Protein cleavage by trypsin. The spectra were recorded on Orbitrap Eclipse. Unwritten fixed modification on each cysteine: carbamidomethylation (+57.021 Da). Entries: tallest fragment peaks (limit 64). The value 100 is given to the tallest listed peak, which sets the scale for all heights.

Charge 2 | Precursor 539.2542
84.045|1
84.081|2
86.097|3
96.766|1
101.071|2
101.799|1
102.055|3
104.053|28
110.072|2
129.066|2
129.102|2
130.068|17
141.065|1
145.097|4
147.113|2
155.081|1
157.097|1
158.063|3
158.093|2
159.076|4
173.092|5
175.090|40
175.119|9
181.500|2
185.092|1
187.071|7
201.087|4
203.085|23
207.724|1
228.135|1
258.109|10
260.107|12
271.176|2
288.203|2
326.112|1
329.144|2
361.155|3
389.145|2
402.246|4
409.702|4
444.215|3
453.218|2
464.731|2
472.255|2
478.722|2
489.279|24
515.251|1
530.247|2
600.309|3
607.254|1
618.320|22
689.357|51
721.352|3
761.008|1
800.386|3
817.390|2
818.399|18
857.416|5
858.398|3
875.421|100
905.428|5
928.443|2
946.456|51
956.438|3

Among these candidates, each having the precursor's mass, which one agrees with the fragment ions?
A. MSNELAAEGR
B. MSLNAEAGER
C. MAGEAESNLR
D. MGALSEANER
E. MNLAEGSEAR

C, sequence MAGEAESNLR. The matched b and y ions number 2 for A, 2 for B, 13 for C, 5 for D and 2 for E.

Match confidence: 99%
Peak assignments: 175.119 (y(1)), 288.203 (y(2)), 402.246 (y(3)), 489.279 (y(4)), 618.320 (y(5)), 689.357 (y(6)), 818.399 (y(7)), 409.702 (y(7)++), 875.421 (y(8)), 946.456 (y(9)), 203.085 (b(2)), 260.107 (b(3)), 389.145 (b(4)), 158.093 (y(1)-NH3), 271.176 (y(2)-NH3), 472.255 (y(4)-NH3), 600.309 (y(5)-H2O), 800.386 (y(7)-H2O), 857.416 (y(8)-H2O), 858.398 (y(8)-NH3), 928.443 (y(9)-H2O), 464.731 (y(9)-H2O++), 175.090 (a(2)), 361.155 (a(4)), 530.247 (p-H2O++), 101.071 (internal AG-CO), 129.066 (internal AG), 159.076 (internal GE-CO), 173.092 (internal EA-CO), 187.071 (internal GE), 201.087 (internal EA), 228.135 (internal NL), 258.109 (internal AGE), 329.144 (internal AGEA), 84.045 (Imm-E-H2O), 86.097 (Imm-L/I), 102.055 (Imm-E), 104.053 (Imm-M)